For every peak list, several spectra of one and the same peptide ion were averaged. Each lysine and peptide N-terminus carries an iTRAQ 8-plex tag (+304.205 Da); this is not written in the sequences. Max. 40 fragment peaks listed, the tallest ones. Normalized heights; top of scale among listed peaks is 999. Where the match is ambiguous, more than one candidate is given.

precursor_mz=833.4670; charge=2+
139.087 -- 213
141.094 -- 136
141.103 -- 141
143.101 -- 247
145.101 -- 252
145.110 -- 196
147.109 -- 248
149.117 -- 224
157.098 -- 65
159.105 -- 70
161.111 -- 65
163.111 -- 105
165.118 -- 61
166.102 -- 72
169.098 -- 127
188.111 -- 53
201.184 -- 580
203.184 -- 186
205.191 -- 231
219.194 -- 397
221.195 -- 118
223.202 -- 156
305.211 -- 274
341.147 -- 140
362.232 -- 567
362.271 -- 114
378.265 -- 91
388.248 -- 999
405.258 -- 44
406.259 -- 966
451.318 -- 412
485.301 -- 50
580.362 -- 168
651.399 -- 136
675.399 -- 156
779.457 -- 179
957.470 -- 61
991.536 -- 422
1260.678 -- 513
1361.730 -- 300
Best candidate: TPATPDQAEK (confidence 0.99)
Backbone bonds with an ion: 6 of 9 | From protein: Aminopeptidase N (pepN, P04825) | Protein positions: 469-478 | Species: Escherichia coli | Order not fixed by the main ion series: P2-T4, P5-D6
Fragment ions:
451.318 → y1 +K
580.362 → y2 +E
651.399 → y3 +A
779.457 → y4 +Q
991.536 → y6 +PD
1260.678 → y9 +PAT
406.259 → b1 +T
675.399 → b4 +PAT
485.301 → b2-H2O
378.265 → a1
341.147 → PDQ internal
305.211 → cleaved tag

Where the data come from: The sample was taken from Escherichia coli. Frag. method: HCD.